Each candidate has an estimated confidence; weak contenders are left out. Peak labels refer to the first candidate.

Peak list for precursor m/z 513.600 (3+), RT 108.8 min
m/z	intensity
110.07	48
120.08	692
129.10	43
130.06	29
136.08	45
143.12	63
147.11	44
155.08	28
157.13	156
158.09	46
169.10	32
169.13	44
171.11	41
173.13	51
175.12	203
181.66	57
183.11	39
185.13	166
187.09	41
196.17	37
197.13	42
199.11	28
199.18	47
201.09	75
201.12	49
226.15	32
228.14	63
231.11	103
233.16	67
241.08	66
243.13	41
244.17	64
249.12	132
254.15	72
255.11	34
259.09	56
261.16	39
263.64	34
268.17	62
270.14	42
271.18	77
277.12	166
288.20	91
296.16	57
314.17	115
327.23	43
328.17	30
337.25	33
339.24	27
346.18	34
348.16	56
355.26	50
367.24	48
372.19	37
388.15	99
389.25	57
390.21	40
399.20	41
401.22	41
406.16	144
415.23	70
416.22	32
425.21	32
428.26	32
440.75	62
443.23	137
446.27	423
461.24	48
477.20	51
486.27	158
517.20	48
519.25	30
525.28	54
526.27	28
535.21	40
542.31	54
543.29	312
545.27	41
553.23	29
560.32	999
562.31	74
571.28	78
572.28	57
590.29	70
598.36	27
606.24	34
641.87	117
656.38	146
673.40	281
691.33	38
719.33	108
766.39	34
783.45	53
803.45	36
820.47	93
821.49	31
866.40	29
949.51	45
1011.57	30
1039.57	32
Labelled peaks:
120.08	immonium F
157.13	a2
158.09	y1-NH3
175.12	y1
185.13	b2
201.09	AE internal
228.14	LN internal
233.16	FL-CO internal
241.08	EE-H2O internal
249.12	EF-CO internal
259.09	EE internal
261.16	FL internal
271.18	y2-NH3
277.12	EF internal
288.20	y2
296.16	b3-H2O
314.17	b3
348.16	AEF internal
388.15	EFE-H2O internal
389.25	y3
390.21	EFL internal
406.16	EFE internal
428.26	y4-H2O
443.23	b4-H2O
446.27	y4
461.24	b4
477.20	AEFE internal
519.25	EEFL internal
542.31	y5-H2O
543.29	y5-NH3
560.32	y5
572.28	b5-H2O
590.29	b5
656.38	y6-NH3
673.40	y6
691.33	a6
719.33	b6
803.45	y7-NH3
820.47	y7
866.40	b7
949.51	y8
Assignment: LAEFEEFLNGTLR
Probability correct: 99%
Modified residues: none
Calculated monoisotopic mass: 1537.7777 Da
Backbone bonds with an ion: 11 of 12
Neutral mass: 1537.778 Da
Residues whose order the peaks leave open: L1-A2

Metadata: The sample was prepared from Mycobacterium tuberculosis H37Rv. The proteins underwent trypsin digestion. Which instrument? Orbitrap Eclipse.